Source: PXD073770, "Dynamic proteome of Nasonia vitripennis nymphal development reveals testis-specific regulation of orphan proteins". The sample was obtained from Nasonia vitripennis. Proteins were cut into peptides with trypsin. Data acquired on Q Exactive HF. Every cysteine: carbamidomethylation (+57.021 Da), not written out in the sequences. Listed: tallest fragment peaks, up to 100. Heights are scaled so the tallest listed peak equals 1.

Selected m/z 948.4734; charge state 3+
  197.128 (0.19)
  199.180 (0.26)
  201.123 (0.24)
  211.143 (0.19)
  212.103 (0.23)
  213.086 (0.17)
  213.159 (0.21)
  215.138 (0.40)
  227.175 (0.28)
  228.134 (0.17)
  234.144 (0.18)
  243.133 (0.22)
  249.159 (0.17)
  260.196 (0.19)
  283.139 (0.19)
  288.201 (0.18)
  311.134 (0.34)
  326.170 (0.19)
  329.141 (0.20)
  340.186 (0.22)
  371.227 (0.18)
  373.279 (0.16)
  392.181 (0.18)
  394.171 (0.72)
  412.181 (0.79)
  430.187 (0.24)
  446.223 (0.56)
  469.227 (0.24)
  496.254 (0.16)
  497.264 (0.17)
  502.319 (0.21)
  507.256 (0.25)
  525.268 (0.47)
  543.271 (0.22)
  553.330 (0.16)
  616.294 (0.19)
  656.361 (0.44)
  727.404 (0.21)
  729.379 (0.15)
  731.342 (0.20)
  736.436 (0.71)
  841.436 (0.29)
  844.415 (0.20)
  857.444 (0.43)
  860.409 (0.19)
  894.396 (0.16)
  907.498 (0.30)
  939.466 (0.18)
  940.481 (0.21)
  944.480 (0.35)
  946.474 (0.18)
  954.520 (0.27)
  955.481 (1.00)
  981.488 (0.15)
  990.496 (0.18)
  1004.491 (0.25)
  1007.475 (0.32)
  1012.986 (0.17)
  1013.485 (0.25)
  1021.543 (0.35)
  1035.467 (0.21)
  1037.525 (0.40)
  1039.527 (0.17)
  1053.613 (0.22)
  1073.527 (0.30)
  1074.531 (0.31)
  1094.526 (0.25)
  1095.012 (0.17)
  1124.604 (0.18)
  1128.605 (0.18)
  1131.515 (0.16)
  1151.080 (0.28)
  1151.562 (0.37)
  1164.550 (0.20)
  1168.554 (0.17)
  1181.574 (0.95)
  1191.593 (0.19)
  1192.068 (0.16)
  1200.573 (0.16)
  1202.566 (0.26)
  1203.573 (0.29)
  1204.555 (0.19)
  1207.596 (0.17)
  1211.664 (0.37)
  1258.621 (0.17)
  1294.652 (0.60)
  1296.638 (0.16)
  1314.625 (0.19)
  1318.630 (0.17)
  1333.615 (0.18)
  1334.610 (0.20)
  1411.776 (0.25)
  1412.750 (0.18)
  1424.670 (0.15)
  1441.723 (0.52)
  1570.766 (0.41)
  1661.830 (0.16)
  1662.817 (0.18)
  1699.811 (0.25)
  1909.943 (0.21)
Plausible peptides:
1. EAQTILYDPLEEFICNGNPHEILK | secure, 99%
Mods: only the fixed ones
Formula: C127H195N31O41S
Share of listed intensity explained: 44%
Protein: E3 ubiquitin-protein ligase (A0A7M7LRT0)
Position in protein: 79-102
Species: Nasonia vitripennis
Observed mass: 2842.398 Da
Ion assignments:
y16(2+)	955.481
y10	1181.574
b4-18	412.181
y6	736.436
y11	1294.652
y12	1441.723
b5-18	525.268
b6	656.361
y13	1570.766
y9	1021.543
b3-18	311.134
y8	907.498
y19(2+)	1151.080
b9-18	1013.485
y17-17(2+)	1004.491
y14	1699.811
y18(2+)	1094.526
internal-PLEE	469.227
b4	430.187
b5	543.271
internal-PLE	340.186
y16	1909.943
y4	502.319
b3	329.141
y10-17	1164.550
internal-DPL	326.170
internal-PLEEF	616.294
y2	260.196
y16-18(2+)	946.474
b14	1662.817
internal-LYD	392.181
y17(2+)	1012.986
y20(2+)	1207.596
y3	373.279
internal-PLEEFI	729.379